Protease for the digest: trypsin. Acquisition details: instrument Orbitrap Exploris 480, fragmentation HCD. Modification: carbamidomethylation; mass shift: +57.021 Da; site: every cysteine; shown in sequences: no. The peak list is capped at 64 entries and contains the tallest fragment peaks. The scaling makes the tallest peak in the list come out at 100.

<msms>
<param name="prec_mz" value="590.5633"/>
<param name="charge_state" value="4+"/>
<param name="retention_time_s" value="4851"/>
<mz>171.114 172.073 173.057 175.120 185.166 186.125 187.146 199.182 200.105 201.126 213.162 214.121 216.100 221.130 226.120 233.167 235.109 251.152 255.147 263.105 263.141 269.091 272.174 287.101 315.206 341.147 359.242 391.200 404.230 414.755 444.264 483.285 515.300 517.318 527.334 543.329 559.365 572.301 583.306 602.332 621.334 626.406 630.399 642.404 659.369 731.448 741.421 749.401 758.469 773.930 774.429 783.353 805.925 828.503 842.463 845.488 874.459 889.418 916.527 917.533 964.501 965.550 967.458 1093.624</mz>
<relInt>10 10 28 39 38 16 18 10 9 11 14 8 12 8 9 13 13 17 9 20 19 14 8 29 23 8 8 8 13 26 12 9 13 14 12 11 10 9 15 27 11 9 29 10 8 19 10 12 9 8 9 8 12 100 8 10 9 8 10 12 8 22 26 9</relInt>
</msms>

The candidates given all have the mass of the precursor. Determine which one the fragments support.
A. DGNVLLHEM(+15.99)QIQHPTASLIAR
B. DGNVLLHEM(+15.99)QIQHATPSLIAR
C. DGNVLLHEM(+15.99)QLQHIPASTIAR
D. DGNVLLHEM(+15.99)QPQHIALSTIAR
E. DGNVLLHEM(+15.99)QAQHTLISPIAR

The peptide is DGNVLLHEM(+15.99)QIQHPTASLIAR (A). Number of matched b and y ions: 16 for A, 14 for B, 13 for C, 9 for D and 9 for E.

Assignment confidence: secure
Labelled peaks: 172.07: GN internal, 173.06: b2+, 175.12: y1+, 185.17: VL-CO internal, 186.13: NV-CO internal, 201.13: SL internal, 213.16: VL internal, 214.12: NV internal, 251.15: LH internal, 269.09: b3-H2O+, 287.10: b3+, 359.24: y3+, 414.76: y8++, 483.29: y9++, 559.37: y5+, 583.31: y15+++, 630.40: y6+, 659.37: y12-NH3++, 731.45: y7+, 749.40: b7+, 773.93: y14-CH4SO++, 774.43: y14-CH4SO++ isotope, 805.93: y14++, 828.50: y8+, 842.46: y15-CH4SO++, 874.46: y15++, 965.55: y9+, 1093.62: y10+